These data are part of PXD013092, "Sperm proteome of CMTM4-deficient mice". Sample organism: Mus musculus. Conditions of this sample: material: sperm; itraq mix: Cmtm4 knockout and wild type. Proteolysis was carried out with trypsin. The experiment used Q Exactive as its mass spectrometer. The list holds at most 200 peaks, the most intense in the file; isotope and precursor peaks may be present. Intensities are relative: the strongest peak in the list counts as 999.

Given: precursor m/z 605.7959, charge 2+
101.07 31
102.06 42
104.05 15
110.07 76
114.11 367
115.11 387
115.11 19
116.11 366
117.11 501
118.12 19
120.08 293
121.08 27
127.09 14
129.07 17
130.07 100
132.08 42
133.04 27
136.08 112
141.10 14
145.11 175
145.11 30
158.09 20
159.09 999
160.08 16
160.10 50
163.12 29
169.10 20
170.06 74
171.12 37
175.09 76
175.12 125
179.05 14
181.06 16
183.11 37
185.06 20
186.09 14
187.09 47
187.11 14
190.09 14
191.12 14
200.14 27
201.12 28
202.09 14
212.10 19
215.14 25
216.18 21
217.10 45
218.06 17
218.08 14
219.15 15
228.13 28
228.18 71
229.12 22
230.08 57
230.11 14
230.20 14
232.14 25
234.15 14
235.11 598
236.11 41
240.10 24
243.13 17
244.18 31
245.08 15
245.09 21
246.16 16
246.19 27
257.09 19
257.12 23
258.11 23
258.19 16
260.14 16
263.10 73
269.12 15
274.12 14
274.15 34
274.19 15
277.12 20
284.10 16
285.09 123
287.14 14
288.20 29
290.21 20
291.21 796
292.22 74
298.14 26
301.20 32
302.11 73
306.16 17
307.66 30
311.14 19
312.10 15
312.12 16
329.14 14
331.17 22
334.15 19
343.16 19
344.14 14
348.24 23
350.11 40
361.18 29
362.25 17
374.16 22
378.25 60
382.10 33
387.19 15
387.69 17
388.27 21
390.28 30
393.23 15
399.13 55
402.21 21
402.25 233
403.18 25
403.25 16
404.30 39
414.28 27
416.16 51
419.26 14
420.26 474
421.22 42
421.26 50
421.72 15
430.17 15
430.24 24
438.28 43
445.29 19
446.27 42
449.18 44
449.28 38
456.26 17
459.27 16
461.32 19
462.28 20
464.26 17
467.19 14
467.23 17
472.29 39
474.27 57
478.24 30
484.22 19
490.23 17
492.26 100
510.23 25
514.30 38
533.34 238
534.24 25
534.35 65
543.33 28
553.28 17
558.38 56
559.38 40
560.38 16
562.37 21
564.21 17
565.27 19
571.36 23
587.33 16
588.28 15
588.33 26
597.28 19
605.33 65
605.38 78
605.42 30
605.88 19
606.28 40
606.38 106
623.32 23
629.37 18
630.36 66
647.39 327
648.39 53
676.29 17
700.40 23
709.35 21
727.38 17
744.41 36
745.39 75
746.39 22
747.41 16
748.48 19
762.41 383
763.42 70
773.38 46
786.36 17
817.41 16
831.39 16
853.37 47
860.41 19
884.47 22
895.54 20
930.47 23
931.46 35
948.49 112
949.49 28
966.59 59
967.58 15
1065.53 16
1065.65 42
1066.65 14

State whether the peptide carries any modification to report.
Yes - an iTRAQ 4-plex tag on K8.

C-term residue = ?
That is lysine (K).

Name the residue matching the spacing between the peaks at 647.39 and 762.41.
The gap equals 115.02 and corresponds to aspartate (D), which has a residue mass of 115.03.

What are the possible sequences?
DFWDNLEK(itraq4)
Posterior probability: 99%

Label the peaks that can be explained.
159.09  W immonium
291.21  y1
235.11  a2
117.11  tag reporter
420.26  y2
115.11  tag reporter
762.41  y5
114.11  tag reporter
116.11  tag reporter
647.39  y4
120.08  F immonium
533.34  y3
402.25  y2-H2O
145.11  tag ion
948.49  y6
745.39  y5-NH3
292.22  y1 iso1
302.11  int WD
263.10  b2
763.42  y5 iso1
630.36  y4-NH3
534.35  y3 iso1
230.08  int DN
648.39  y4 iso1
416.16  int WDN
160.10  W immonium iso1
421.26  y2 iso1
449.18  b3
102.06  E immonium
236.11  a2 iso1
744.41  y5-H2O
931.46  y6-NH3
228.13  int NL
949.49  y6 iso1
121.08  F immonium iso1
200.14  int NL-CO
215.14  int LE-CO
930.47  y6-H2O
746.39  y5-NH3 iso1
245.09  b2-H2O
597.28  precursor-NH3²⁺
334.15  int FW
115.11  tag reporter
118.12  tag reporter iso1
343.16  int DNL
629.37  y4-H2O
564.21  b4
306.16  int FW-CO
243.13  int LE
403.25  y2-H2O iso1
274.19  y1-NH3
274.12  int WD-CO

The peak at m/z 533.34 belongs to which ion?
The identity of the m/z 533.34 peak is y3: the last 3 residues (LEK), charge 1+.

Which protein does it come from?
Apolipoprotein A-I (Apoa1, Q00623), residues 93 to 100.

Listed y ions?
y1, y2, y3, y4, y5 and y6.